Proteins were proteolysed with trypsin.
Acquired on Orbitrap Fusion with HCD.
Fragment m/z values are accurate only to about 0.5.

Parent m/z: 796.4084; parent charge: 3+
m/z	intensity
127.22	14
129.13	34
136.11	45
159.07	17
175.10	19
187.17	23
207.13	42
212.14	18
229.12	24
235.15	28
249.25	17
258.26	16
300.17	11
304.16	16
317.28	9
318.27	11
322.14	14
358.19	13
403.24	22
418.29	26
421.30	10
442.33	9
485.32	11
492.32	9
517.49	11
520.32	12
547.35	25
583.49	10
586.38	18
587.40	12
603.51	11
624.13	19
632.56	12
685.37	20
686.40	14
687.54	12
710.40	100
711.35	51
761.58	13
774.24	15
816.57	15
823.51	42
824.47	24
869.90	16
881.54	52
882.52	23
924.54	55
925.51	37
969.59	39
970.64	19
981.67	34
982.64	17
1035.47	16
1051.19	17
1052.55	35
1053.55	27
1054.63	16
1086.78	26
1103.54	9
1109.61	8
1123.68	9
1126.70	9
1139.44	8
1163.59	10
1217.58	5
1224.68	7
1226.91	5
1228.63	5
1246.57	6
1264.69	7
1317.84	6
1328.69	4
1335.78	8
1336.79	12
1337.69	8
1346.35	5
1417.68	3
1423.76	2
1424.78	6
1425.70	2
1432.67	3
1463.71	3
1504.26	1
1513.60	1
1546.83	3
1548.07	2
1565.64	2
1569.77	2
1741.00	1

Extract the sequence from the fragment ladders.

Since the precursor at m/z 796.4084 has charge 3+, its neutral mass is 2386.203 Da.

y series from the C-terminal end, starting value H2O + H+ (19.018):
y1 175.10: +156.08 = R
y3 317.28: +142.18 = a mass that would fit A + A
y4 418.29: +101.01 = T
y5 547.35: +129.06 = E
y6 710.40: +163.05 = Y
y7 823.51: +113.11 = L/I
y8 924.54: +101.03 = T
y9 1052.55: +128.01 = K/Q
y10 1123.68: +71.13 = A
y11 1224.68: +101.00 = T
Taking the last y ion from MH+ leaves 1162.53 = an open gap

b series, N-terminal residue first, counted from a proton (1.007):
b? 235.15: +234.14 = an open gap
b? 322.14: +86.99 = S
b? 421.30: +99.16 = V
b? 520.32: +99.02 = V
b? 1163.59: +643.27 = an open gap
b? 1264.69: +101.10 = T
b? 1335.78: +71.09 = A
b? 1463.71: +127.93 = K/Q

Putting the steps together: (234.14 Da)SVV(643.27 Da)TA(K/Q)TLYET(142.18 Da)R. This is not a full sequence. L stands for leucine or isoleucine, which have the same mass.

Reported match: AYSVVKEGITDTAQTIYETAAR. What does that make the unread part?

- AY: calculated 234.100, observed 234.14
- KEGITD: calculated 643.318, observed 643.27
- AA: calculated 142.074, observed 142.18
Peptide mass: 2386.202 Da (calculated).

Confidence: 99%
Explained peaks: 136.11 = imm Y; 159.07 = y3^2+; 175.10 = y1; 207.13 = a2; 229.12 = y2-NH3; 235.15 = b2; 300.17 = y3-NH3; 304.16 = b3-H2O; 317.28 = y3; 322.14 = b3; 403.24 = b4-H2O; 418.29 = y4; 421.30 = b4; 492.32 = a5; 520.32 = b5; 547.35 = y5; 710.40 = y6; 711.35 = y6 isotope; 816.57 = b8-H2O; 823.51 = y7; 824.47 = y7 isotope; 924.54 = y8; 925.51 = y8 isotope; 1052.55 = y9; 1053.55 = y9 isotope; 1123.68 = y10; 1163.59 = b11; 1224.68 = y11; 1264.69 = b12; 1317.84 = b13-H2O; 1335.78 = b13; 1423.76 = y13-NH3; 1463.71 = b14; 1546.83 = b15-H2O